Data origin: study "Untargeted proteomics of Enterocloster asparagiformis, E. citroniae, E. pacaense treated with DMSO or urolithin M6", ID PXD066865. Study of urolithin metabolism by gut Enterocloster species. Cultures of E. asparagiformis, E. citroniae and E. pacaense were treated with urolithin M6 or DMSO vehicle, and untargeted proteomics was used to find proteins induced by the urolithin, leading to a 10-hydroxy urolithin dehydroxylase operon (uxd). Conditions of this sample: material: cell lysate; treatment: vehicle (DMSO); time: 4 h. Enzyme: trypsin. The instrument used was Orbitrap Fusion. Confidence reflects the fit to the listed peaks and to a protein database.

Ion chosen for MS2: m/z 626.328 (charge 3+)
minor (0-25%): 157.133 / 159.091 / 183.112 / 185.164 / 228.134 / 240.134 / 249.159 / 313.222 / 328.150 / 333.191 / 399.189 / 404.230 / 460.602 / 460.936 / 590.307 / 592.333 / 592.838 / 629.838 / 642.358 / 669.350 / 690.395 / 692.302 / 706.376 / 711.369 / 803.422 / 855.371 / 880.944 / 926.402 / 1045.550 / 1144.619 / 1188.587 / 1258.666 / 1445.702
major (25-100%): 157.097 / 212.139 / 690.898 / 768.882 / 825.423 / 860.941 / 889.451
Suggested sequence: VGAIDYNVNKNVWAWK
Confidence: 99%
Modifications: none
Monoisotopic mass: 1875.9632 Da
Bond coverage: 13 of 15
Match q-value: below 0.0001
Fragment ions: b2+ 157.097; imm(W) 159.091; b3+ 228.134; y2+ 333.191; y3+ 404.230; y4+ 590.307; y10++ 629.838; y11++ 711.369; y12++ 768.882; y6+ 803.422; y13++ 825.423; y14++ 860.941; y15-NH3++ 880.944; y15++ 889.451; y8+ 1045.550; y9+ 1144.619; b11+ 1188.587; y10+ 1258.666